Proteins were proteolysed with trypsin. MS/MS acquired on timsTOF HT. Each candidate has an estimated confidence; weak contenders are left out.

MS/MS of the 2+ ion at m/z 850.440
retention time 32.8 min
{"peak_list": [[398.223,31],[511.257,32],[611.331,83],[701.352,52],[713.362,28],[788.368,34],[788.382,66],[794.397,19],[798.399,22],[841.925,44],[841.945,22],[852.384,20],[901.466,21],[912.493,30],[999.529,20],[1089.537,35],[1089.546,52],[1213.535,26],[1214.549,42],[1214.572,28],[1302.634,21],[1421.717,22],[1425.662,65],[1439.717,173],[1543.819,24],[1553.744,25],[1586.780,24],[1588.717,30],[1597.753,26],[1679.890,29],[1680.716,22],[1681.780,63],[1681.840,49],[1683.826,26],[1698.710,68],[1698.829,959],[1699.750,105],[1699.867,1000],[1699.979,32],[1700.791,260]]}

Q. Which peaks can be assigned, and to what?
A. b(3) 398.223; b(5) 611.331; y(6) 701.352; y(7) 788.382; precursor-NH3++ 841.925; y(8) 901.466; b(8) 912.493; b(9) 999.529; y(10) 1089.546; y(13)-H2O 1421.717; y(13) 1439.717; b(14) 1553.744; y(14) 1586.780; precursor 1699.867

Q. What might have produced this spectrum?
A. LFHNVTSISPNDVEK
Estimated confidence: high